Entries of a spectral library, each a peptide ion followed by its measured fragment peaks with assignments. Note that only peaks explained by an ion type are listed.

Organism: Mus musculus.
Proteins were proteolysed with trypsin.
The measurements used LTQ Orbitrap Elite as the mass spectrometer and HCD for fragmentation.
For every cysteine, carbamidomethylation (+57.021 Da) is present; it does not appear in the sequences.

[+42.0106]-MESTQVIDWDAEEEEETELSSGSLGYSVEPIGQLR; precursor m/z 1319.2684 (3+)
183.149 161 int(PI-CO)
189.087 155 int(ST)
211.144 253 int(PI)
303.102 203 b2
340.187 478 int(EPI)
390.133 149 b3
473.170 542 b4-H2O
473.285 289 y4
491.182 200 b4
601.231 240 b5-H2O
619.238 225 b5
683.420 999 y6
718.307 715 b6
812.461 500 y7
831.385 175 b7
911.534 187 y8
998.562 481 y9
1161.619 183 y10
1218.645 621 y11
1418.761 146 y13
1475.779 247 y14
1562.796 186 y15
1649.857 183 y16
Estimated probability: 99%

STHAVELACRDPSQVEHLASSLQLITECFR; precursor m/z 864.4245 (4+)
120.081 187 imm(F)
326.146 343 b3
397.183 404 b4
482.217 185 y3
496.249 207 b5
611.261 283 y4
625.298 178 b6
639.967 481 b17³⁺
677.660 366 b18³⁺
701.340 366 b19³⁺
712.309 999 y5
730.354 198 b20³⁺
791.397 238 b8-H2O
825.392 956 y6
839.740 308 b23³⁺
840.075 643 b23³⁺+i
890.916 410 b16²⁺
938.473 767 y7
1015.983 226 b18²⁺
1066.528 538 y8
1179.610 261 y9
1259.107 351 b23²⁺
1353.675 380 y11
1424.714 374 y12
Estimated probability: 99%

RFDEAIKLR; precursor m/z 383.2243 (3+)
120.081 251 imm(F)
175.119 516 y1
200.139 132 y3-NH3²⁺
265.195 98 y4²⁺
288.203 480 y2
300.714 120 y5²⁺
356.229 154 y6-H2O²⁺
416.299 999 y3
419.204 531 b3
520.252 112 a4
529.382 330 y4
548.247 706 b4
591.291 140 a5
619.283 695 b5
Estimated probability: 99%